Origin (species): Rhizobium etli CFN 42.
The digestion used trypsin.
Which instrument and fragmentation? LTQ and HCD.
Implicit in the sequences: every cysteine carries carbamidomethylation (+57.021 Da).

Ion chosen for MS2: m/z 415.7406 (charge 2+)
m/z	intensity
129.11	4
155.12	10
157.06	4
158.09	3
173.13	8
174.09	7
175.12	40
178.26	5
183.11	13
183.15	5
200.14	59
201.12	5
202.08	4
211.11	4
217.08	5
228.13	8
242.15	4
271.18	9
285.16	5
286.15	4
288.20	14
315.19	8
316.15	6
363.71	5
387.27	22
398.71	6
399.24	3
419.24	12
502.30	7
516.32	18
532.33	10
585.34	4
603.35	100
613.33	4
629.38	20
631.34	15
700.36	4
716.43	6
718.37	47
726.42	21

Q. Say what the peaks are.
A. {"175.12": "y1+ +R", "288.20": "y2+ +I", "387.27": "y3+ +V", "516.32": "y4+ +E", "603.35": "y5+ +S", "716.43": "y6+ +L", "228.13": "b2+ +NL", "158.09": "y1-NH3+", "271.18": "y2-NH3+", "585.34": "y5-H2O+", "211.11": "b2-NH3+", "200.14": "a2+", "173.13": "internal-LS-CO", "183.11": "internal-LS-H2O", "201.12": "internal-LS", "217.08": "internal-SE", "316.15": "internal-SEV"}

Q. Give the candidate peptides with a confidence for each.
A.
1) NLSEVIR, very strong